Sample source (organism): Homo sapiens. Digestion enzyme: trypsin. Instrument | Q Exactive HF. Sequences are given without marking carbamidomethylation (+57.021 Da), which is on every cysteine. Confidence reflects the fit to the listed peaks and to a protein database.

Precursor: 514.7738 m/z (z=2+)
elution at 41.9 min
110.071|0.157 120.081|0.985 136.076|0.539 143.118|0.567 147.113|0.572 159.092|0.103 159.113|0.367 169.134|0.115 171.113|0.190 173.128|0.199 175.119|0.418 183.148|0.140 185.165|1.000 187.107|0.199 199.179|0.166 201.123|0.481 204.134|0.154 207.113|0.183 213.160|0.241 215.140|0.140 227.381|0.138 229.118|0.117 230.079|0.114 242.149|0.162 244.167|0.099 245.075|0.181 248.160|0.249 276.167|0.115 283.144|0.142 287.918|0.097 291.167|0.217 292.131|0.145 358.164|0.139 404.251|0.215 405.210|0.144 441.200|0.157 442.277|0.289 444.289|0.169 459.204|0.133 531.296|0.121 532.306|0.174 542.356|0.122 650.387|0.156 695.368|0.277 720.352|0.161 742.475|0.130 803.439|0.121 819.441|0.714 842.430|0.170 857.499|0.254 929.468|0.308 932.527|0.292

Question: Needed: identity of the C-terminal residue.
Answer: Lysine, K.

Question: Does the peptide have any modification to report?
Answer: No modification to report.

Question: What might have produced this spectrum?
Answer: VSFYQLSGK, probability 99%

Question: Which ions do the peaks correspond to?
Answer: 120.081 is imm(F) | 147.113 is y1 | 136.076 is imm(Y) | 159.113 is a2 | 929.468 is y8 | 695.368 is y6 | 291.167 is y3 | 404.251 is y4 | 187.107 is b2 | 532.306 is y5 | 842.430 is y7 | 204.134 is y2 | 405.210 is YQL internal

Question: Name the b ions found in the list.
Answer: b2.

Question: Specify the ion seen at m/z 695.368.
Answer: Assignment for m/z 695.368: y6, i.e. the last 6 residues (YQLSGK), charge 1+.

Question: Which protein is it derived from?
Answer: Intraflagellar transport protein 122 homolog (IFT122, Q9HBG6), residues 263 to 271.